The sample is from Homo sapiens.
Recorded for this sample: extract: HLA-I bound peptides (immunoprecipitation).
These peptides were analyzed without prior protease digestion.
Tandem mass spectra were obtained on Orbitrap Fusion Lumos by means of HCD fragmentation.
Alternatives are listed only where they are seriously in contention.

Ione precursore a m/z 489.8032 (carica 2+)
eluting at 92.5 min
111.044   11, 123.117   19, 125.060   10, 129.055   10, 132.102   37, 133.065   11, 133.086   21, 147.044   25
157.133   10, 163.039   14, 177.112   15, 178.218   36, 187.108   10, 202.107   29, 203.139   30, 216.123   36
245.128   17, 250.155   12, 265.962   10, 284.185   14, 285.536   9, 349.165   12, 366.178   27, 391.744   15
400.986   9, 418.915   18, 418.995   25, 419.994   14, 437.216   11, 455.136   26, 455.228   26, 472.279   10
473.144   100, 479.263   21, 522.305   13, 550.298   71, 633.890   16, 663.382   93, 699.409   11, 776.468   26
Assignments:
132.102 → y1 +L
203.139 → y2 +A
366.178 → b3 +DHI
479.263 → b4 +L
550.298 → b5 +A
663.382 → b6 +I
776.468 → b7 +L
522.305 → a5
Best candidate: DHILAILAL
Probability correct: 0.80
Runners-up: HIDAIILAL - 0.20
More than one peptide fits the precursor and some of the fragments.
Observed mass: 977.592 Da